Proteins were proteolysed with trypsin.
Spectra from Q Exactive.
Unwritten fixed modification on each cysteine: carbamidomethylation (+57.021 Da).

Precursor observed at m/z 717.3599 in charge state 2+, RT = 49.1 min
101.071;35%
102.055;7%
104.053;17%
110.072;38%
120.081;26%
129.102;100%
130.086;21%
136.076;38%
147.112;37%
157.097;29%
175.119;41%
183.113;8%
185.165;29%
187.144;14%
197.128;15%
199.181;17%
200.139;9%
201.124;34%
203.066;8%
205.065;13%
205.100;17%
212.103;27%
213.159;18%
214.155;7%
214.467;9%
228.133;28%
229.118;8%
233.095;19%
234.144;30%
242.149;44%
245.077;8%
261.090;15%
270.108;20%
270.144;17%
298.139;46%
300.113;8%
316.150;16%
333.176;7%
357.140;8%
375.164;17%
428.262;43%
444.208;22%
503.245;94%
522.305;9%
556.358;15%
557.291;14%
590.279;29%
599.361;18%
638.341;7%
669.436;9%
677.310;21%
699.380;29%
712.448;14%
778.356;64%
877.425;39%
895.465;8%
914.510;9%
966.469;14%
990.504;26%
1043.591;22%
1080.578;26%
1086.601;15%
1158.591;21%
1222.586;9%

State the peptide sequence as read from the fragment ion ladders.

Neutral mass 1432.705 Da (precursor m/z 717.3599, 2+).

y fragments, read from the C-terminus, starting with one water and one proton (19.018):
y1 147.112: +128.094 = K
y2 234.144: +87.032 = S
y? 503.245: +269.101 = a gap, not read here
y? 590.279: +87.034 = S
y? 677.310: +87.031 = S
y? 778.356: +101.046 = T
y? 877.425: +99.069 = V
y? 990.504: +113.079 = L/I
Delta (MH+ - last y): 443.21 = a gap, not read here

The b ions, taken from the N-terminus, build up from a proton (1.007):
b2 203.066: +202.059 = tentatively A + M, or D + S, order unknown
b3 316.150: +113.084 = L/I
b4 444.208: +128.058 = Q
b5 557.291: +113.083 = L/I

That gives [202.059 Da]LQLVTSS[269.101 Da]SK; these steps do not settle the rest. L is written for L/I.

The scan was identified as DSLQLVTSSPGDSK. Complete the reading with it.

202.059 Da is DS, whose residues add up to 202.059.
269.101 Da is PGD, whose residues add up to 269.101.
Whole peptide: calculated 1432.705 Da, measured 1432.705.

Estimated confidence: 99%
Peak identities:
147.112: y1+
234.144: y2+
503.245: y5+
590.279: y6+
677.310: y7+
778.356: y8+
877.425: y9+
990.504: y10+
203.066: b2+
316.150: b3+
444.208: b4+
557.291: b5+
129.102: y1-H2O+
130.086: y1-NH3+
298.139: b3-H2O+
270.108: internal-PGD
357.140: internal-SPGD
101.071: immonium Q